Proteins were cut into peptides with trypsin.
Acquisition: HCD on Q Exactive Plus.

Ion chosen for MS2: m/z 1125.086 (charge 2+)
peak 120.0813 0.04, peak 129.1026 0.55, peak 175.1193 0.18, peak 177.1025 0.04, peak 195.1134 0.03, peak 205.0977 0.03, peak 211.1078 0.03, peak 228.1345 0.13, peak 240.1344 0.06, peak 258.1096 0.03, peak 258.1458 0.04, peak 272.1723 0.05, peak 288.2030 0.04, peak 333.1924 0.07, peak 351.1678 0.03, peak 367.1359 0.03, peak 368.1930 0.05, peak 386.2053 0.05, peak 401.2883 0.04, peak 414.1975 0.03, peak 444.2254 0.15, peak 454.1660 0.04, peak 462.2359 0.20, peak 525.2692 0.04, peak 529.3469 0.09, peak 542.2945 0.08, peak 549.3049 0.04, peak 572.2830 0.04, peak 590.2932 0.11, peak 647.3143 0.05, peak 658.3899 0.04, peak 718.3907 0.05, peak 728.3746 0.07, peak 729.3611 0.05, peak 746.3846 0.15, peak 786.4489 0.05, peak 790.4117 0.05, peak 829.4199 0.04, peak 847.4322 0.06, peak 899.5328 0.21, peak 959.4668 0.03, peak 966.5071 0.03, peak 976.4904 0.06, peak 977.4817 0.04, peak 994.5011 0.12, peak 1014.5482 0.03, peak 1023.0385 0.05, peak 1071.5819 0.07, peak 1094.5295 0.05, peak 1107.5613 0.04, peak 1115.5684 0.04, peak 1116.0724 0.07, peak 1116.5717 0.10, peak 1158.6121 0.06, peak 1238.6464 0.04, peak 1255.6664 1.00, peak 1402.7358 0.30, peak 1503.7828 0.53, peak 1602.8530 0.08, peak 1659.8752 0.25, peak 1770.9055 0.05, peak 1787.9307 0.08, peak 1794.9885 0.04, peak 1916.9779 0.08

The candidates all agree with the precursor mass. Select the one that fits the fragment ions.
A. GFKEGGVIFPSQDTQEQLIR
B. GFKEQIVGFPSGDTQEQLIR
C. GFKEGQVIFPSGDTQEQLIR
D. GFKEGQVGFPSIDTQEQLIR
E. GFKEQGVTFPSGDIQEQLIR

Answer: E

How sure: 99%
Peak annotations: 120.0813 [imm(F)]; 175.1193 [y1]; 177.1025 [a2]; 205.0977 [b2]; 240.1344 [KE-H2O internal]; 258.1096 [EQ internal]; 258.1458 [KE internal]; 288.2030 [y2]; 333.1924 [b3]; 368.1930 [KEQ-H2O internal]; 386.2053 [KEQ internal]; 401.2883 [y3]; 414.1975 [EQGV internal]; 444.2254 [b4-H2O]; 462.2359 [b4]; 529.3469 [y4]; 572.2830 [b5-H2O]; 590.2932 [b5]; 647.3143 [b6]; 658.3899 [y5]; 718.3907 [a7]; 728.3746 [b7-H2O]; 729.3611 [b7-NH3]; 746.3846 [b7]; 786.4489 [y6]; 829.4199 [b8-H2O]; 847.4322 [b8]; 899.5328 [y7]; 966.5071 [a9]; 976.4904 [b9-H2O]; 977.4817 [b9-NH3]; 994.5011 [b9]; 1023.0385 [y18^2]; 1071.5819 [y9]; 1116.0724 [prec-H2O^2]; 1116.5717 [prec-NH3^2]; 1158.6121 [y10]; 1238.6464 [y11-NH3]; 1255.6664 [y11]; 1402.7358 [y12]; 1503.7828 [y13]; 1602.8530 [y14]; 1659.8752 [y15]; 1770.9055 [y16-NH3]; 1787.9307 [y16]; 1916.9779 [y17]